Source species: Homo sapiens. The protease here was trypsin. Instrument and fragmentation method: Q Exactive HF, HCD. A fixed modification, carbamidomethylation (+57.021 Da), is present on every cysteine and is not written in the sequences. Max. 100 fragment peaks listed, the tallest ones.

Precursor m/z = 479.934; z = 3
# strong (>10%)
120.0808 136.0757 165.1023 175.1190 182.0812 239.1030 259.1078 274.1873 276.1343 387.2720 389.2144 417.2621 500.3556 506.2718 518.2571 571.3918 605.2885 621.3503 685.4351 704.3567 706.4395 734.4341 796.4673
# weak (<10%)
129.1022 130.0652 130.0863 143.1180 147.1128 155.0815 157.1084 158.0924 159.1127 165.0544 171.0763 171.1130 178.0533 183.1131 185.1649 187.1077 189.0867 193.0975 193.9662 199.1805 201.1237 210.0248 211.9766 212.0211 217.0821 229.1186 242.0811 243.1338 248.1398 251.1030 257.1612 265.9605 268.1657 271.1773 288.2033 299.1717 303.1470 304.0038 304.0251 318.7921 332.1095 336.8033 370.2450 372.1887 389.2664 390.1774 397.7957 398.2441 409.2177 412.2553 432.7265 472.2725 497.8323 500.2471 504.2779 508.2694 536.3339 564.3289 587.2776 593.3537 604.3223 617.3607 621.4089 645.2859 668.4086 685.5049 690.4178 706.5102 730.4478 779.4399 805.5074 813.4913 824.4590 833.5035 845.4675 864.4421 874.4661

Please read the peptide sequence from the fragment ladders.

In neutral form, the 3+ precursor at m/z 479.934 has a mass of 1436.780 Da.

Beginning at water plus a proton (19.018), read the y ions from the C-terminus:
y1 175.1190: +156.1012 = R
y2 274.1873: +99.0683 = V
y3 389.2144: +115.0271 = D
y4 518.2571: +129.0427 = E
y5 605.2885: +87.0314 = S
y6 704.3567: +99.0682 = V
y8 874.4661: +170.1094 = a mass that would fit A + V, or G + L/I
Remaining mass between the last y ion and MH+: 563.32 = unidentified residues

From the N-terminus, the b series, with one proton (1.007) as its origin:
b ion 417.2621: +416.2548 = unidentified residues
b ion 564.3289: +147.0668 = F
b ion 621.3503: +57.0214 = G
b ion 734.4341: +113.0838 = L/I
b ion 833.5035: +99.0694 = V

Partial sequence: [gap 416.2548]FGLVSEDVR. Read L as L or I.

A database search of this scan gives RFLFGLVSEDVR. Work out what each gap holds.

RFL weighs 416.254, for the gap of 416.2548.
Its calculated mass is 1436.778 Da, and the precursor gives 1436.780.

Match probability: 0.99
Matched peaks:
ion	m/z
immonium F	120.08
y2	274.19
y5	605.29
b5	621.35
b6	734.43
a6	706.44
y1	175.12
y6	704.36
y3	389.21
y4	518.26
b3	417.26
a7	805.51
int. VS	187.11
y2-NH3	257.16
y1-NH3	158.09
int. SE-CO	189.09
a5	593.35
int. SED	332.11
int. SE	217.08
b4	564.33
int. GL-CO	143.12
a4	536.33
b7	833.50
int. VS-CO	159.11
y3-NH3	372.19
y5-H2O	587.28
y1-H2O	157.11
y8	874.47
y4-H2O	500.25
a3	389.27
int. GL	171.11
b5-NH3	604.32
y5++	303.15
Probably mixed in: FQNALLVR (2+), giving b2 276.13, y3 387.27, b3 390.18, y4 500.36, y5 571.39, y6 685.44, y7 813.49